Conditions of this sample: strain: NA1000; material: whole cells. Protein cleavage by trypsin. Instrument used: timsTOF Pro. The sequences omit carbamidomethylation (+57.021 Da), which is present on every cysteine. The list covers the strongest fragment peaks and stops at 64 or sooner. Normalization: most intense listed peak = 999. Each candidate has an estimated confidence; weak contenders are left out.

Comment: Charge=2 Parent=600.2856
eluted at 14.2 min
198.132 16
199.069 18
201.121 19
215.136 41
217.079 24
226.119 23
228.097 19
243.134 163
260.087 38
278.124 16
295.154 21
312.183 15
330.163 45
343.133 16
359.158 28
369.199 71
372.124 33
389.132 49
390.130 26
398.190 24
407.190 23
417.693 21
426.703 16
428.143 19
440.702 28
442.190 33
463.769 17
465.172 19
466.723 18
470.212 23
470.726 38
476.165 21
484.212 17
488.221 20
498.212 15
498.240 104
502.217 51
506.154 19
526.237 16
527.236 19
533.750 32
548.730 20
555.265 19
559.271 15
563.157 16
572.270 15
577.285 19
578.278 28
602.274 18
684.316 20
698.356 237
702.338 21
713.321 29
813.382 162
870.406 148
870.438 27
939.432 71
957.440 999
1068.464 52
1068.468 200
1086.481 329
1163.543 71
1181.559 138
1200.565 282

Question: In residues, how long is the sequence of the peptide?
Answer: Number of residues: 11.

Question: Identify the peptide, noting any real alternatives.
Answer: IESGDVTEGHR
P(correct): 99%

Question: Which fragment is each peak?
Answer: y9 957.440, y10 1086.481, y6 698.356, y10-H2O 1068.468, b2 243.134, y7 813.382, y8 870.406, y4 498.240, y3 369.199, y9-H2O 939.432, b5 502.217, int(ESGD) 389.132, b3 330.163, a2 215.136, int(SGD) 260.087, int(SGDV) 359.158, y7-H2O^2 398.190, y7^2 407.190, y9-H2O^2 470.212, y2-NH3 295.154, b7 702.338, b7-H2O 684.316, int(VT) 201.121, b5-H2O 484.212, y8-H2O^2 426.703, y2 312.183

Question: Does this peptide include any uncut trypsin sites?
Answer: Missed cleavages: none.

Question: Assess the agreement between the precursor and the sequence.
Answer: Against the calculated m/z of 600.2862, the error is -1.0 ppm.